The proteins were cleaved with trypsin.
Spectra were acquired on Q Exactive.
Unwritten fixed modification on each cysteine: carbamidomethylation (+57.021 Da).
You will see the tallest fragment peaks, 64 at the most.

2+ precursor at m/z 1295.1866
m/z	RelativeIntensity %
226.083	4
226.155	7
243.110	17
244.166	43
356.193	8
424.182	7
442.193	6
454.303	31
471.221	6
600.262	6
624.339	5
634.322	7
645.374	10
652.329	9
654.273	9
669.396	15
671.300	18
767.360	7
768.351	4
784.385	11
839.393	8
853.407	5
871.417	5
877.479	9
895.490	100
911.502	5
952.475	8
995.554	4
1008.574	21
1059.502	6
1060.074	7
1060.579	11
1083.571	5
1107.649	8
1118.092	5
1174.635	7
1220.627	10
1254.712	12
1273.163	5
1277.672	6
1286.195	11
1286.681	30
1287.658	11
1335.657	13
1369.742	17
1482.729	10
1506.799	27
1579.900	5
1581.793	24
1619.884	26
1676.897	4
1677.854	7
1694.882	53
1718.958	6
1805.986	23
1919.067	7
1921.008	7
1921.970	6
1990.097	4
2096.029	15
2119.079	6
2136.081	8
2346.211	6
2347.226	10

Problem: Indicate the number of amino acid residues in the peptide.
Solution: Residues: 24.

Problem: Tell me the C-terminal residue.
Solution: Residue: lysine (K).

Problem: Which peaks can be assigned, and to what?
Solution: 244.166 y2 +PK, 454.303 y4 +PL, 669.396 y7 +GGT, 895.490 y9 +PE, 1008.574 y10 +I, 1107.649 y11 +V, 1254.712 y12 +F, 1369.742 y13 +D, 1506.799 y14 +H, 1619.884 y15 +L, 1718.958 y16 +V, 1805.986 y17 +S, 1919.067 y18 +I, 1990.097 y19 +A, 995.554 y19^2+, 1060.074 y20^2+ +E, 243.110 b2 +NQ, 356.193 b3 +L, 471.221 b4 +D, 600.262 b5 +E, 671.300 b6 +A, 784.385 b7 +I, 871.417 b8 +S, 1083.571 b10 +VL, 1220.627 b11 +H, 1335.657 b12 +D, 1482.729 b13 +F, 1581.793 b14 +V, 1694.882 b15 +I, 2136.081 b20, 2346.211 b22 +PL, 226.155 y2-H2O, 877.479 y9-H2O, 226.083 b2-NH3, 654.273 b6-NH3, 767.360 b7-NH3, 853.407 b8-H2O, 952.475 b9-H2O, 1677.854 b15-NH3, 1286.681 p-NH3^2+, 442.193 int. PEGGT, 768.351 b7-NH3 isotope, 1060.579 y20^2+ isotope, 2347.226 b22 isotope

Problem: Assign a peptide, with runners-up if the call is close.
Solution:
- NQLDEAISVLHDFVIPEGGTPLPK (prob. 0.99)